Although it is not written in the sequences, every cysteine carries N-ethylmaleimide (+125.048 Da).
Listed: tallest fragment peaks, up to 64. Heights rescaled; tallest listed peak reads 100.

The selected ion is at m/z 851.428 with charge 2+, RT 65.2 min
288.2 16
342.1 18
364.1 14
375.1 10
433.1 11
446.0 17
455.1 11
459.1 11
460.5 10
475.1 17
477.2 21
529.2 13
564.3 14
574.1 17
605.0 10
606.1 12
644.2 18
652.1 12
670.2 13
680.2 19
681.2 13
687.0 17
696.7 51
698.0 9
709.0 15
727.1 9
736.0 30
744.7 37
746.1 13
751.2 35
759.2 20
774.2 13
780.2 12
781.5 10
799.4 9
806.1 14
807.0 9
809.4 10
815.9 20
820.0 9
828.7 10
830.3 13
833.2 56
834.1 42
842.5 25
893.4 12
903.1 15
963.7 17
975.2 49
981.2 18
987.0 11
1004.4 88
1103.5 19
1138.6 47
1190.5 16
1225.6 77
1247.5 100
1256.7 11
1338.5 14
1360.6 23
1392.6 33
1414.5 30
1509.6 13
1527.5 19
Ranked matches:
1) VNQIGSVTESLQACK (moderate)
2) VNQIGSVTESIQACK (very weak)
Mass alone cannot separate the I and L versions.
Observed mass: 1700.841 Da
Peaks accounted for, assuming the first: 342.1 b3; 375.1 y2; 455.1 b4; 744.7 y13++; 799.4 b8; 842.5 precursor-H2O++; 1004.4 y8; 1103.5 y9; 1190.5 y10; 1247.5 y11; 1256.7 b12; 1360.6 y12

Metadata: The proteins were cleaved with trypsin. Precursors were fragmented using CID; instrument: Orbitrap Fusion Lumos. Low-resolution MS/MS; allow 0.5 m/z on fragment masses.